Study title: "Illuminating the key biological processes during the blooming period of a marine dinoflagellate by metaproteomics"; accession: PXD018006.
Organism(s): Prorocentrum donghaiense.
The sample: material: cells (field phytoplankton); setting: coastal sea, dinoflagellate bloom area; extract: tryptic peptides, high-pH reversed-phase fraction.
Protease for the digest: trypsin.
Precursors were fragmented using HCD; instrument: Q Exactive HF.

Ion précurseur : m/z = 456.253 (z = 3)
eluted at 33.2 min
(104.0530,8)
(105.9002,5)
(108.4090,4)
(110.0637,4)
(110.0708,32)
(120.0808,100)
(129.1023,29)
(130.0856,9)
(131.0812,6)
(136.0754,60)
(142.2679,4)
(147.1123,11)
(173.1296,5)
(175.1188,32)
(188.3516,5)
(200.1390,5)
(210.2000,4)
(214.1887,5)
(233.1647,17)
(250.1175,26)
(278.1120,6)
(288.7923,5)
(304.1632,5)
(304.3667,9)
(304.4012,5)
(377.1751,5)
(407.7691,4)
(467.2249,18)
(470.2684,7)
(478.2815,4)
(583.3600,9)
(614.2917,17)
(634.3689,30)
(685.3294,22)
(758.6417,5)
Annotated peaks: imm. F 120.08 | imm. Y 136.08 | y1+ 175.12 | b2+ 200.14 | y2+ 304.16 | y3+ 467.22 | b5+ 470.27 | b6+ 583.36 | y4+ 614.29 | y5+ 685.33
Interpretation: KAQAALVAFYER
Match confidence: 0.99
Alternatives: none
Matched intensity: 52%
Cleavages seen: 8 of 11